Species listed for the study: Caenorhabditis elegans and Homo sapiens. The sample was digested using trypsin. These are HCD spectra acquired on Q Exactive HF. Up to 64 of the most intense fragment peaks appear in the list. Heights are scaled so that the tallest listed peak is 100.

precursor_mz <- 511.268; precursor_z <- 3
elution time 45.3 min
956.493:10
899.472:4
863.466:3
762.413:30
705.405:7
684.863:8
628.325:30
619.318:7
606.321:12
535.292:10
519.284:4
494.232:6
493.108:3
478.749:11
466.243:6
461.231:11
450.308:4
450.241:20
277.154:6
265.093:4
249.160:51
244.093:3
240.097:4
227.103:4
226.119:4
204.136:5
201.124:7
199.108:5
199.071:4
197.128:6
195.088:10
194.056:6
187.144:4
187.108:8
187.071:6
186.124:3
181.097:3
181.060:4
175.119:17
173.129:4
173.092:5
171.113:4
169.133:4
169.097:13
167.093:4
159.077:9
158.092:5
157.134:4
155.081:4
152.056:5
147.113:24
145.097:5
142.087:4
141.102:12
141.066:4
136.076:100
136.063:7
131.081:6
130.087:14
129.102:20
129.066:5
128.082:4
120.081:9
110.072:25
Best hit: YIGEIGHGVSAK(cm)SR, probability 70%
Measured neutral mass: 1530.782 Da
Assigned peaks: 175.119 [y1], 519.284 [y4], 606.321 [y5], 762.413 [y7], 899.472 [y8], 450.241 [y8(2+)], 956.493 [y9], 478.749 [y9(2+)], 535.292 [y10(2+)], 628.325 [y12(2+)], 684.863 [y13(2+)], 277.154 [b2], 158.092 [y1-NH3], 619.318 [y12-H2O(2+)], 249.160 [a2], 131.081 [internal SA-CO], 141.066 [internal SA-H2O], 159.077 [internal SA], 167.093 [internal GH-CO], 169.097 [internal VS-H2O], 171.113 [internal IG], 187.071 [internal GE], 187.108 [internal VS], 195.088 [internal GH], 110.072 [H immonium], 136.076 [Y immonium]